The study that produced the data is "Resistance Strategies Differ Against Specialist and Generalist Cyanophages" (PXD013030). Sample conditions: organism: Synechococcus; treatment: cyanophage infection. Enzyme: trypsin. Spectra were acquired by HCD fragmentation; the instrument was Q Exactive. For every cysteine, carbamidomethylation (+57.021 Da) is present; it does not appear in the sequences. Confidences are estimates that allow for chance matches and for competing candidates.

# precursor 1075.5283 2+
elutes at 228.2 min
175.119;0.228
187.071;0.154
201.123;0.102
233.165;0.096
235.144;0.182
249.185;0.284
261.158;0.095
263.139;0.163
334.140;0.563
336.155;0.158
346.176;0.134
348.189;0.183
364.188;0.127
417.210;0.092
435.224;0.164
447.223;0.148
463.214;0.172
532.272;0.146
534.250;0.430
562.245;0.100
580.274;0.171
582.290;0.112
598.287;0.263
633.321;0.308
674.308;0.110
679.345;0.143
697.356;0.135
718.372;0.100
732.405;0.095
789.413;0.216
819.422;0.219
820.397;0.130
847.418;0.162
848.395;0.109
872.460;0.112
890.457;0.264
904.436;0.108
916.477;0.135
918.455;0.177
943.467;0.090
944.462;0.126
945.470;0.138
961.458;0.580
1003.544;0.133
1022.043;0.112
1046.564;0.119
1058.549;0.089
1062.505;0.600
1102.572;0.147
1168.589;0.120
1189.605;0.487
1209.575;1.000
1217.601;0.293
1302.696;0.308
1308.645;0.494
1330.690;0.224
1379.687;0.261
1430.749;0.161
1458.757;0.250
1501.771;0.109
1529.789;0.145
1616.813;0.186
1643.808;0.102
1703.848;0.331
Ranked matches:
  GEFLSP[+15.9949]GQIDALGAMVAESNK, probability 0.20
  GEFLSPGQIDALGAM[+15.9949]VAESNK, probability 0.10
Fragment annotation for the leading candidate:
  187.07 b2
  261.16 y2
  334.14 b3
  348.19 y3
  447.22 b4
  534.25 b5
  945.47 b9
  1616.81 y16
  1703.85 y17